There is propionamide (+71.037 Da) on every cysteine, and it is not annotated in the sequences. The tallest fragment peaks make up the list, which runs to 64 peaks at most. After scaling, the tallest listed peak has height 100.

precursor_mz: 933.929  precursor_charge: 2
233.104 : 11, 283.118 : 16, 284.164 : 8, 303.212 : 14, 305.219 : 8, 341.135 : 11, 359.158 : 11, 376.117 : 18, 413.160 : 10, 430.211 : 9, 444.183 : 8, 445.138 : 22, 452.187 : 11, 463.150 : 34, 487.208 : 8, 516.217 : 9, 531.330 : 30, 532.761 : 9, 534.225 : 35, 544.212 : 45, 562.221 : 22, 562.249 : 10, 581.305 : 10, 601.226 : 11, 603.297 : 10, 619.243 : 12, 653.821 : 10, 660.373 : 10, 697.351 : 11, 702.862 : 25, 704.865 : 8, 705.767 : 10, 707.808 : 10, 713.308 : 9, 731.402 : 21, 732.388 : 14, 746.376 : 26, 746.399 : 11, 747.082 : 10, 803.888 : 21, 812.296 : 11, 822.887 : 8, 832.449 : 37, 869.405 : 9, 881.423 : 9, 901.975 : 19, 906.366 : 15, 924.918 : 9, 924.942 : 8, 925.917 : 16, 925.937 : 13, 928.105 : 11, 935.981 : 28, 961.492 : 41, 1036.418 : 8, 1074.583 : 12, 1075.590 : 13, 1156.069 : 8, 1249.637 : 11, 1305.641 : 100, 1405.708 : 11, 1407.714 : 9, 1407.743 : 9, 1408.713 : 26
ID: MEDSVGCLETAEEVKR
Assignment confidence: almost certain, 99%
Other contenders: none
Modified residues: only the fixed ones
Calculated mass: 1865.8499 Da
Matched intensity: 56%
Precursor neutral mass: 1865.843 Da
Residues whose order the peaks leave open: M1-E2, E13-V14, K15-R16
Ions assigned: 303.212 y2, 359.158 internal DSVG, 376.117 b3, 445.138 b4-H2O, 463.150 b4, 531.330 y4, 534.225 a5, 544.212 b5-H2O, 562.221 b5, 601.226 b6-H2O, 619.243 b6, 660.373 y5, 702.862 y12++, 731.402 y6, 746.376 y13++, 803.888 y14++, 832.449 y7, 906.366 b8, 924.918 precursor-H2O++, 961.492 y8, 1074.583 y9, 1075.590 y9 isotope, 1305.641 y11

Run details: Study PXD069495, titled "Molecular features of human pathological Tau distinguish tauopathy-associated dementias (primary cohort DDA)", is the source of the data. Sample origin: Homo sapiens. Conditions of this sample: material: cerebral cortex; clinical group: chronic traumatic encephalopathy; extract: sarkosyl-insoluble fraction. The peptides result from digestion with trypsin. Data were collected on timsTOF Pro.